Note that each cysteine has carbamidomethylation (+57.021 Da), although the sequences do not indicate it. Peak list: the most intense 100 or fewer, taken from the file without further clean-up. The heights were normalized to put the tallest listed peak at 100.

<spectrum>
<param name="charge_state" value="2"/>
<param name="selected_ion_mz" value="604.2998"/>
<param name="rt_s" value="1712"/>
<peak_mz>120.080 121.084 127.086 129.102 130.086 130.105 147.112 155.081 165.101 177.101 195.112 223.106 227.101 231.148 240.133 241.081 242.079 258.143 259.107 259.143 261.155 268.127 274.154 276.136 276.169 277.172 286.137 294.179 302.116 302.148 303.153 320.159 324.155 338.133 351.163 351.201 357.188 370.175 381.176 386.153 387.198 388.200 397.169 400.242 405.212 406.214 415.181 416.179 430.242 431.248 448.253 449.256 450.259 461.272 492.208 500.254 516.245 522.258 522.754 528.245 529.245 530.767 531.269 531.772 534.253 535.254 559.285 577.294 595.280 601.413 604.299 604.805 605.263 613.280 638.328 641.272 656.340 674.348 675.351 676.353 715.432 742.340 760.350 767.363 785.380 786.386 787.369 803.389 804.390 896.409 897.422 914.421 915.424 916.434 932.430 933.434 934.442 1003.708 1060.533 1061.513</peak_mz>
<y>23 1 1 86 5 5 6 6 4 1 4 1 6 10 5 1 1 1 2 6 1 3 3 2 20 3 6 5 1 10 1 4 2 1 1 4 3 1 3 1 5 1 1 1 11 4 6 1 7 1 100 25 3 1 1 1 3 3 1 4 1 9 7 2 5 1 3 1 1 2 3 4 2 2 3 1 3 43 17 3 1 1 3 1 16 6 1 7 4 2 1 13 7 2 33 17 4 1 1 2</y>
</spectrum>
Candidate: FKEEPEPGFK (confidence 0.99)
Chemical formula: C57H82N12O17; Calculated mass: 1206.5921 Da; Mass error: -5.8 ppm; Share of listed intensity explained: 88%; Cleavages seen: 9 of 9; Taxon: Homo sapiens
Marked peaks:
120.08: imm(F)
121.08: imm(F) 13C
127.09: internal PG-CO
129.10: y1-H2O
130.09: y1-NH3
130.11: y1-H2O 13C
147.11: y1
155.08: internal PG
227.10: internal EP
240.13: internal KE-H2O
258.14: internal KE
259.14: b2-NH3
276.17: b2
277.17: b2 13C
294.18: y2
302.15: internal PGF
303.15: internal PGF 13C
324.16: internal PEP
351.20: y3
381.18: internal PEPG
387.20: b3-H2O
388.20: b3-H2O 13C
405.21: b3
406.21: b3 13C
430.24: y4-H2O
431.25: y4-H2O 13C
448.25: y4
449.26: y4 13C
450.26: y4 13C2
516.25: b4-H2O
522.26: y9-NH3++
522.75: y9-NH3++ 13C
528.25: internal PEPGF
529.25: internal PEPGF 13C
530.77: y9++
531.27: y9++ 13C
531.77: y9++ 13C2
534.25: b4
535.25: b4 13C
559.29: y5-H2O
577.29: y5
604.30: parent++
604.81: parent++ 13C
656.34: y6-H2O
674.35: y6
675.35: y6 13C
676.35: y6 13C2
742.34: b6-H2O
760.35: b6
785.38: y7-H2O
786.39: y7-H2O 13C
803.39: y7
804.39: y7 13C
896.41: b8-H2O
914.42: b8
915.42: b8 13C
916.43: b8 13C2
932.43: y8
933.43: y8 13C
934.44: y8 13C2
1060.53: y9

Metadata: This one is from Homo sapiens. How were the ions fragmented? By HCD.